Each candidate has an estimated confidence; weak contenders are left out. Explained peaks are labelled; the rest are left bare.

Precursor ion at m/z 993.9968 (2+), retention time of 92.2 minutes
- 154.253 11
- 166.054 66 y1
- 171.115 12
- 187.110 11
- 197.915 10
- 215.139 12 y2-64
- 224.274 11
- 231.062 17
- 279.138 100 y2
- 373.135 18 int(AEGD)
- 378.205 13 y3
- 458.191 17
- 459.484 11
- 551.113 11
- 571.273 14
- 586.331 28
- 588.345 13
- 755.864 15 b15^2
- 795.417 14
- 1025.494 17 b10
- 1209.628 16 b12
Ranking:
1) GQDIRPVGSDIAEGDVVLM[Oxidation] [90%]
Modified residues: oxidation on M19; Formula: C83H139N23O31S; Calculated mass: 1985.9728 Da; Error: +3.1 ppm; Matched intensity: 59%; Precursor neutral mass: 1985.979 Da

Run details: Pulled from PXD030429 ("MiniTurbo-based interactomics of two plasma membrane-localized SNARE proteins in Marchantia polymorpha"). Sample species: Marchantia polymorpha. The enzyme used for digestion was trypsin. Acquisition details: instrument Q Exactive, fragmentation HCD.